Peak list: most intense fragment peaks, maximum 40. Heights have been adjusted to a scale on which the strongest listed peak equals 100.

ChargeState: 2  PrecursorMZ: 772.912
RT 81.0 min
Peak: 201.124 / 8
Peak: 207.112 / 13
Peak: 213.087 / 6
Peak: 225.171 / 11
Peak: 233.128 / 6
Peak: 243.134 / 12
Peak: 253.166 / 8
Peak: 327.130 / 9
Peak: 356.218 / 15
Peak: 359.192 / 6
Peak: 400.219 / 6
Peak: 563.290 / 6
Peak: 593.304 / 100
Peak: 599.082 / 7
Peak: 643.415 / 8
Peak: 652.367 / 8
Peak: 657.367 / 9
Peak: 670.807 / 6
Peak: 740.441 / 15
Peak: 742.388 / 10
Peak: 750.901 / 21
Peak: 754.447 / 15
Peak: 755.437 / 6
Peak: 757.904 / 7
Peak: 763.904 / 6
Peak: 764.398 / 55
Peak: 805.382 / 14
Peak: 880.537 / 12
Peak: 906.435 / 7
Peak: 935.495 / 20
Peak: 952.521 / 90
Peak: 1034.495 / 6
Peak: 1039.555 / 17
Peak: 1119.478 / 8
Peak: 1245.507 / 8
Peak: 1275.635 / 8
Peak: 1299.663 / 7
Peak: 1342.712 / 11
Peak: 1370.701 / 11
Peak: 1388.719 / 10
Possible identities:
#1 RLLQQTPDSPYAR, probability 99%
Modifications: none; Elemental formula: C67H109N21O21; Intensity explained: 64%; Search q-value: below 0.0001; Order taken from the database: L3-Q4, P7-D8, P10-Y11
Peak annotations:
Peak: 201.124 / 8 (?)
Peak: 207.112 / 13 (?)
Peak: 213.087 / 6 (internal PD)
Peak: 225.171 / 11 (?)
Peak: 233.128 / 6 (?)
Peak: 243.134 / 12 (?)
Peak: 253.166 / 8 (b2-NH3)
Peak: 327.130 / 9 (?)
Peak: 356.218 / 15 (?)
Peak: 359.192 / 6 (?)
Peak: 400.219 / 6 (?)
Peak: 563.290 / 6 (?)
Peak: 593.304 / 100 (y5)
Peak: 599.082 / 7 (?)
Peak: 643.415 / 8 (?)
Peak: 652.367 / 8 (?)
Peak: 657.367 / 9 (?)
Peak: 670.807 / 6 (?)
Peak: 740.441 / 15 (b6)
Peak: 742.388 / 10 (?)
Peak: 750.901 / 21 (?)
Peak: 754.447 / 15 (?)
Peak: 755.437 / 6 (?)
Peak: 757.904 / 7 (?)
Peak: 763.904 / 6 (parent-H2O 2+)
Peak: 764.398 / 55 (parent-NH3 2+)
Peak: 805.382 / 14 (y7)
Peak: 880.537 / 12 (?)
Peak: 906.435 / 7 (y8)
Peak: 935.495 / 20 (b8-NH3)
Peak: 952.521 / 90 (b8)
Peak: 1034.495 / 6 (y9)
Peak: 1039.555 / 17 (b9)
Peak: 1119.478 / 8 (?)
Peak: 1245.507 / 8 (?)
Peak: 1275.635 / 8 (y11)
Peak: 1299.663 / 7 (b11)
Peak: 1342.712 / 11 (a12)
Peak: 1370.701 / 11 (b12)
Peak: 1388.719 / 10 (y12)

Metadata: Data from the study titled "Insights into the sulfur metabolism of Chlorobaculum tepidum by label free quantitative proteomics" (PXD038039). The sample comes from Chlorobaculum tepidum TLS. Sample conditions: material: whole cell lysate; time: 40 hours post incubation. The proteins were cleaved with trypsin. Fragmentation method: HCD.